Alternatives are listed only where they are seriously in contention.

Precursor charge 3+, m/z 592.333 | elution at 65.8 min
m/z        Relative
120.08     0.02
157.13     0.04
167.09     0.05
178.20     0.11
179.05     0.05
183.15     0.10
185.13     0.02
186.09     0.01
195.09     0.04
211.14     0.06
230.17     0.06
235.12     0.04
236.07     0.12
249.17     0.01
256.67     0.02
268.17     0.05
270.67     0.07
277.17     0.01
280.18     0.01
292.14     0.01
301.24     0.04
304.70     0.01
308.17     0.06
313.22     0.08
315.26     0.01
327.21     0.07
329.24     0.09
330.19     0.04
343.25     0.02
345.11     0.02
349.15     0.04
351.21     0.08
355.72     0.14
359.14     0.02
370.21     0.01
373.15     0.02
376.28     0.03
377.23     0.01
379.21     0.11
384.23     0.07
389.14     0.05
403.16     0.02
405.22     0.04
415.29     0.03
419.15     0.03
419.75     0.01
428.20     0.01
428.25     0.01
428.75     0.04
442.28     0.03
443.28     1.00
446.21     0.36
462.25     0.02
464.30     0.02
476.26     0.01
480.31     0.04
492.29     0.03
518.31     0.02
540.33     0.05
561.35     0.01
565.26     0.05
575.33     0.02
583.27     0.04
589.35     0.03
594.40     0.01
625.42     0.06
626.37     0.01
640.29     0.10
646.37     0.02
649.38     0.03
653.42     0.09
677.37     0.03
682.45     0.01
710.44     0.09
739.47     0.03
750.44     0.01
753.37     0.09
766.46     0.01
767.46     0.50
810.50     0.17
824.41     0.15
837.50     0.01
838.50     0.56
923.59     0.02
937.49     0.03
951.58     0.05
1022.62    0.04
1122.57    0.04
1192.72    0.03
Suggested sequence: [+229.1629]-VNPLGGAIALGHPLGC[+57.0215]
Reliability: 99%
Molecular formula: C76[13C]4H132N21[15N]O21S | Explained intensity: 76% | Backbone bonds with an ion: 15 of 15 | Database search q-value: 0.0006 | Neutral mass: 1773.977 Da | Cleavage: one end was not made by the enzyme | Residues the ladder does not order: none
Matched peaks: int. AI-28 at 157.13, int. GH-28 at 167.09, y(1) at 179.05, int. PL-28 at 183.15, int. AI at 185.13, int. GGA at 186.09, int. GH at 195.09, int. PL at 211.14, tag ion at 230.17, int. HP at 235.12, y(2) at 236.07, int. PLG at 268.17, int. GHP at 292.14, a(1) at 301.24, int. LGH at 308.17, b(1) at 329.24, y(3) at 349.15, int. ALGH at 379.21, int. LGHP at 405.22, a(2) at 415.29, y(4)-18 at 428.20, b(2) at 443.28, y(4) at 446.21, b(3) at 540.33, y(5) at 583.27, a(4) at 625.42, y(6) at 640.29, b(4) at 653.42, b(5) at 710.44, a(6) at 739.47, b(6)-17 at 750.44, y(7) at 753.37, b(6) at 767.46, a(7) at 810.50, y(8) at 824.41, b(7) at 838.50, a(8) at 923.59, y(9) at 937.49, b(8) at 951.58, b(9) at 1022.62, y(12) at 1122.57, b(11) at 1192.72

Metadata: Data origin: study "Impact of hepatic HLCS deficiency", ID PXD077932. The sample was obtained from Mus musculus. Proteolysis: trypsin. Acquired on Orbitrap Fusion Lumos with HCD.